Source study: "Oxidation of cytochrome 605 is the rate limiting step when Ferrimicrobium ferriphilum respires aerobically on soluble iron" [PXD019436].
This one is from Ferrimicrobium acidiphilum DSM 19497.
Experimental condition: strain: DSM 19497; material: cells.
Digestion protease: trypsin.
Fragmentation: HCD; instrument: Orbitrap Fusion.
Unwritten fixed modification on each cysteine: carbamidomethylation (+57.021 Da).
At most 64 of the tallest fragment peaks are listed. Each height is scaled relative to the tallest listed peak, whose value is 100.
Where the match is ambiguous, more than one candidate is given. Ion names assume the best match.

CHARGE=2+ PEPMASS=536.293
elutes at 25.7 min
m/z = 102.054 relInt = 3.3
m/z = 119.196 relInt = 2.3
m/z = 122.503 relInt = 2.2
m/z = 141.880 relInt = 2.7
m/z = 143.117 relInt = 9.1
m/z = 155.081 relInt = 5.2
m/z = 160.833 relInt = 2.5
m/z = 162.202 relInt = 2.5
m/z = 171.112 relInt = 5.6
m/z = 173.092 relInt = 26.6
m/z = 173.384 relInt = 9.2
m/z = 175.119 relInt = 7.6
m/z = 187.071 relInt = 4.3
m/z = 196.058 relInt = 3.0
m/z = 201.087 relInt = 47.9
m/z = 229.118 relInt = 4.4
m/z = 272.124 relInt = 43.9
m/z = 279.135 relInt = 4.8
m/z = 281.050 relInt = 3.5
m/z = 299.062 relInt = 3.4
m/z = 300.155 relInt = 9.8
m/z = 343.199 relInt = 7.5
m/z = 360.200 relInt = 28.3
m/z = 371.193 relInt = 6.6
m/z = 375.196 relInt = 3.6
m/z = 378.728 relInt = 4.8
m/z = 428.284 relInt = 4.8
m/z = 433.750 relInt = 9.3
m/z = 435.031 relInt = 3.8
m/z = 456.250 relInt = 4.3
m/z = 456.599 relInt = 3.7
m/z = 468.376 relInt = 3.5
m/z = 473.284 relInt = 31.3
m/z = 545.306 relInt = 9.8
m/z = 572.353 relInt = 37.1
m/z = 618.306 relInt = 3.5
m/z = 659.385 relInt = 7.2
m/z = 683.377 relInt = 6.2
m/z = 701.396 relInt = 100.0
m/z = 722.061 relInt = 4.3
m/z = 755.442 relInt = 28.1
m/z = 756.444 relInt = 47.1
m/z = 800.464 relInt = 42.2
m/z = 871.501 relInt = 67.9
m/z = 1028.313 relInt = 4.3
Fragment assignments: y(6) 701.396; y(8) 871.501; b(2) 201.087; b(3) 272.124; y(7) 800.464; y(5) 572.353; y(4) 473.284; y(3) 360.200; a(2) 173.092; internal-EAV 300.155; internal-AV-CO 143.117; y(1) 175.119; a(4) 343.199; b(4) 371.193; internal-AV 171.112; internal-VE 229.118; immonium E 102.054
Top hit: AEAVEVLGQR 99%
Mods: none | Molecular formula: C45H78N14O16 | Calculated mass: 1070.5720 Da | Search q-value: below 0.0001 | From protein: Anaerobic glycerol-3-phosphate dehydrogenase subunit C (glpC1, A0A0D8FV79) | Residues: 49-58 | Organism: Ferrimicrobium acidiphilum | Precursor neutral mass: 1070.571 Da | Residues whose order the peaks leave open: A1-E2, G8-Q9